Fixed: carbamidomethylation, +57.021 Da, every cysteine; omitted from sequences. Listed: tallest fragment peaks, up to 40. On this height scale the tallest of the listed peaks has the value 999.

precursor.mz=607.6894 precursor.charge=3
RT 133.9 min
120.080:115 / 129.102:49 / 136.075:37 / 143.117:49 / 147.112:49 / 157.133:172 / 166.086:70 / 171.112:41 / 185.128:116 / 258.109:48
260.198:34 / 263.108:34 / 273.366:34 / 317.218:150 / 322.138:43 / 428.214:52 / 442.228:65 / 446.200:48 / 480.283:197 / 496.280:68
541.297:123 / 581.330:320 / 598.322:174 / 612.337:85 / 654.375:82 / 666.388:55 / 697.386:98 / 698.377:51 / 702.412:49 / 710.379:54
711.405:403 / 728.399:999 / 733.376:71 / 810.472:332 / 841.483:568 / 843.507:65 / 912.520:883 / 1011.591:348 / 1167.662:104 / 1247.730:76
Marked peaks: 147.11 is y1 +K, 260.20 is y2 +L, 317.22 is y3 +G, 480.28 is y4 +Y, 581.33 is y5 +T, 728.40 is y6 +F, 841.48 is y7 +I, 912.52 is y8 +A, 1011.59 is y9 +V, 185.13 is b2 +LA, 442.23 is b5 +GAE, 541.30 is b6 +V, 654.38 is b7 +L, 711.41 is b8 +G, 810.47 is b9 +V, 129.10 is y1-H2O, 710.38 is y6-H2O, 157.13 is a2, 143.12 is int. LG-CO, 171.11 is int. LG, 258.11 is int. GAE, 322.14 is int. TYG, 120.08 is imm F, 136.08 is imm Y
Possible sequences:
#1 LAGAEVLGVVAIFTYGLK (prob. 0.99)
Mods: none; Bond coverage: 14 of 17; From protein: Orotate phosphoribosyltransferase (pyrE, A0A641AA95); Residues: 138-155; Taxon: Staphylococcus aureus; Residues the ladder does not order: L1-A2, G3-E5

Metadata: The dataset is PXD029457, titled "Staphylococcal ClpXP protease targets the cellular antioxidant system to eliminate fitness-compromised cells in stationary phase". Organism(s): Staphylococcus aureus. Protease used: trypsin. The spectra were recorded on Orbitrap Fusion Lumos.